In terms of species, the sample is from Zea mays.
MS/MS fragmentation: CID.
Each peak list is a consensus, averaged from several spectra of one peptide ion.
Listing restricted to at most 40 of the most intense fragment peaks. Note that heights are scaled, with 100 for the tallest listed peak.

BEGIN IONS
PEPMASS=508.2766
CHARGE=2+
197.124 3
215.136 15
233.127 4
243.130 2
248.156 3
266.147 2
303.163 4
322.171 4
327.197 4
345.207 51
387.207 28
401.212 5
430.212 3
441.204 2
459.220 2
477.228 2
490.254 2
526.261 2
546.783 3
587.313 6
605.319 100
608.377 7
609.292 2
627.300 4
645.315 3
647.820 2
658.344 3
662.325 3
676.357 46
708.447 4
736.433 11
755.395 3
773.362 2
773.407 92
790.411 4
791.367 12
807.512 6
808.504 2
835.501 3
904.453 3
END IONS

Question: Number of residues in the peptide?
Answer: Residues: 9.

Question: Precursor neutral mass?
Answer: Take the m/z, subtract 1.00728, multiply what remains by 2, and you get 1014.539 Da.

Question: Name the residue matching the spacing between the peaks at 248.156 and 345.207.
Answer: The peaks are 97.051 apart, matching proline (P) with residue mass 97.053.

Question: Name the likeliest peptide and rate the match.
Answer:
1) ELPAPYPTK (firm)

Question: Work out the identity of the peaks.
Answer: y2 (248.156) | y3 (345.207) | y5 (605.319) | y5++ (303.163) | y6 (676.357) | y7 (773.407) | y7++ (387.207) | b2 (243.130) | y3-H2O (327.197) | y5-H2O (587.313) | y6-H2O (658.344) | y7-H2O (755.395) | b3-H2O (322.171) | b5-H2O (490.254) | a2 (215.136) | internal PAP (266.147) | internal PYPT (459.220) | internal PAPYP (526.261) | internal PAPYPT (627.300)